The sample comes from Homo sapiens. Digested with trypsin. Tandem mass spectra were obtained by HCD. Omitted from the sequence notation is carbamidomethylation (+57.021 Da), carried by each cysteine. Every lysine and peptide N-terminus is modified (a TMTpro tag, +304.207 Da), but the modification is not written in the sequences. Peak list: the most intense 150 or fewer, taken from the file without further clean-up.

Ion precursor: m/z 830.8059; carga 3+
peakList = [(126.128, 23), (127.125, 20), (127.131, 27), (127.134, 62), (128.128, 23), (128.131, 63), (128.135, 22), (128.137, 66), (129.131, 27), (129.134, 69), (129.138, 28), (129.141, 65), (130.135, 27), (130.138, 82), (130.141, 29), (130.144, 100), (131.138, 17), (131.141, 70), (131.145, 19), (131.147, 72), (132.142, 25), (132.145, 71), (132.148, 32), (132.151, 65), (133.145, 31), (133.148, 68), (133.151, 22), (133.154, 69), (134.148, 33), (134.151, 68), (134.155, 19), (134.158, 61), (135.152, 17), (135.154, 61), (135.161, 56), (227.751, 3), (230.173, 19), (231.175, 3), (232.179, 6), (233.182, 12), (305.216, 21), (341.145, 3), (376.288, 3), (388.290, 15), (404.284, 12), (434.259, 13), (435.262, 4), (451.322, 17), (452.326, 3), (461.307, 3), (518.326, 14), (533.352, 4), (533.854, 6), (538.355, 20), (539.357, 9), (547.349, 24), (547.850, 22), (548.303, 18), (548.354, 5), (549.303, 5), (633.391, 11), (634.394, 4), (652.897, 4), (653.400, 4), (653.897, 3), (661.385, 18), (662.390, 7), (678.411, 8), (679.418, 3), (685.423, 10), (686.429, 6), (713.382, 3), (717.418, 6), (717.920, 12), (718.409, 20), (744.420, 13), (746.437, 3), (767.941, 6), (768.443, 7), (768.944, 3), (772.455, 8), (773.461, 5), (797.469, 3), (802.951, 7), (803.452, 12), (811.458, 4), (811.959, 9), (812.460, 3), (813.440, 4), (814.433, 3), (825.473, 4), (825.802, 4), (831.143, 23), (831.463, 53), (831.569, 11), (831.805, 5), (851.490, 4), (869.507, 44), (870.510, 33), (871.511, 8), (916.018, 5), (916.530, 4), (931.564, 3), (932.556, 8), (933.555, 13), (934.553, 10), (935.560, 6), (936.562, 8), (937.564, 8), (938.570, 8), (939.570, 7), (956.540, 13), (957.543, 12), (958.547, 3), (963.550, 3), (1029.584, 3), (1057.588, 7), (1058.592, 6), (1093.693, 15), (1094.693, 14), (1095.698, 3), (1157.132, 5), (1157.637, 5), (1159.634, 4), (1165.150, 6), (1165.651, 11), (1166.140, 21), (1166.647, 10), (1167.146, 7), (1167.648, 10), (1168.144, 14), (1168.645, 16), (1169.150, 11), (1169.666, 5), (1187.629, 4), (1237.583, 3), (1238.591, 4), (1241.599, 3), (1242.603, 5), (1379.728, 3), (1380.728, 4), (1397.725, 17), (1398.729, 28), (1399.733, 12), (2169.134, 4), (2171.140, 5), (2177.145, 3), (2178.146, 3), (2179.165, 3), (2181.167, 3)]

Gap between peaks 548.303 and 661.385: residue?
Spacing 113.082 -> leucine or isoleucine (L/I), residue mass 113.084.

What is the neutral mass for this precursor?
2489.396 Da [(m/z − 1.00728) × 3].

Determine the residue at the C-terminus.
K = lysine.

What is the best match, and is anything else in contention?
ENIKPNETSPSFSK [99%]

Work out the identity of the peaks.
126.128 is reporter ion | 127.125 is reporter ion | 127.131 is reporter ion | 127.134 is reporter ion | 128.128 is reporter ion | 128.131 is reporter ion | 128.135 is reporter ion | 128.137 is reporter ion | 129.131 is reporter ion | 129.134 is reporter ion | 129.138 is reporter ion | 129.141 is reporter ion | 130.135 is reporter ion | 130.138 is reporter ion | 130.141 is reporter ion | 130.144 is reporter ion | 131.138 is reporter ion | 131.141 is reporter ion | 131.145 is reporter ion | 131.147 is reporter ion | 132.142 is reporter ion | 132.145 is reporter ion | 132.148 is reporter ion | 132.151 is reporter ion | 133.145 is reporter ion | 133.148 is reporter ion | 133.151 is reporter ion | 133.154 is reporter ion | 134.148 is reporter ion | 134.151 is reporter ion | 134.155 is reporter ion | 134.158 is reporter ion | 135.152 is reporter ion | 135.154 is reporter ion | 135.161 is reporter ion | 305.216 is tag ion | 341.145 is internal PNE | 434.259 is b1 | 435.262 is b1 iso1 | 451.322 is y1 | 452.326 is y1 iso1 | 538.355 is y2 | 539.357 is y2 iso1 | 547.349 is b4(2+) | 547.850 is b4(2+) iso1 | 548.303 is b2 | 548.354 is b4(2+) iso2 | 549.303 is b2 iso1 | 633.391 is a3 | 634.394 is a3 iso1 | 652.897 is b6(2+) | 653.400 is b6(2+) iso1 | 653.897 is b6(2+) iso2 | 661.385 is b3 | 662.390 is b3 iso1 | 685.423 is y3 | 686.429 is y3 iso1 | 717.418 is b7(2+) | 767.941 is b8(2+) | 768.443 is b8(2+) iso1 | 768.944 is b8(2+) iso2 | 772.455 is y4 | 773.461 is y4 iso1 | 802.951 is b9-NH3(2+) | 803.452 is b9-NH3(2+) iso1 | 811.458 is b9(2+) | 851.490 is y5-H2O | 869.507 is y5 | 870.510 is y5 iso1 | 871.511 is y5 iso2 | 956.540 is y6 | 957.543 is y6 iso1 | 958.547 is y6 iso2 | 963.550 is y12-NH3(2+) | 1057.588 is y7 | 1058.592 is y7 iso1 | 1093.693 is b4 | 1094.693 is b4 iso1 | 1095.698 is b4 iso2 | 1379.728 is y10-H2O | 1380.728 is y10-H2O iso1 | 1397.725 is y10 | 1398.729 is y10 iso1 | 1399.733 is y10 iso2

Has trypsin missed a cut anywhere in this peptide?
Missed sites: 0.

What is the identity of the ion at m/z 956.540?
m/z 956.540 = y6; the last 6 residues (SPSFSK), charge 1+.

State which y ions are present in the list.
y1, y2, y3, y4, y5, y6, y7 and y10.